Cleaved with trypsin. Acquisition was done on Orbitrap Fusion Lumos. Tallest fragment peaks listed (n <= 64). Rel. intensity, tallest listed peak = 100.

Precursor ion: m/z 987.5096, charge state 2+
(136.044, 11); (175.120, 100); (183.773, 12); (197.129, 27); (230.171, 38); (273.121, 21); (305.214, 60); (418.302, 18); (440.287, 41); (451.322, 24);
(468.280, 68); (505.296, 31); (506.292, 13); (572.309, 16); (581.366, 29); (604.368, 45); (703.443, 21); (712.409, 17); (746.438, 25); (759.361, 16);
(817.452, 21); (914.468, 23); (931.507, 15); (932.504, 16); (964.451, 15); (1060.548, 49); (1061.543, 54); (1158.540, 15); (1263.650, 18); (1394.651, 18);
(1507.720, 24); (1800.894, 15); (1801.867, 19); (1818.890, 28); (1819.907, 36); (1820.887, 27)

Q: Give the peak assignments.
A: 175.120 (y1), 468.280 (b1), 305.214 (whole tag), 1061.543 (y9 isotope), 1060.548 (y9), 440.287 (a1), 581.366 (b2), 914.468 (b5), 273.121 (y2-NH3), 712.409 (b3), 932.504 (y8 isotope), 572.309 (internal-PVFLD), 1158.540 (y10-NH3), 931.507 (y8)

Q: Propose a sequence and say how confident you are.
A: [TMTpro]-YLMSDENAPVFLDR - confident

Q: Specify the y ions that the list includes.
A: y1, y8 and y9.

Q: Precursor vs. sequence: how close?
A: Using the theoretical m/z of 987.5017, one obtains an error of +8.0 ppm.

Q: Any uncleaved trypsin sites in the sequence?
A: No missed cleavages.

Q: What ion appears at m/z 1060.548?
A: Identity of m/z 1060.548: y9 - the last 9 residues (ENAPVFLDR), charge 1+.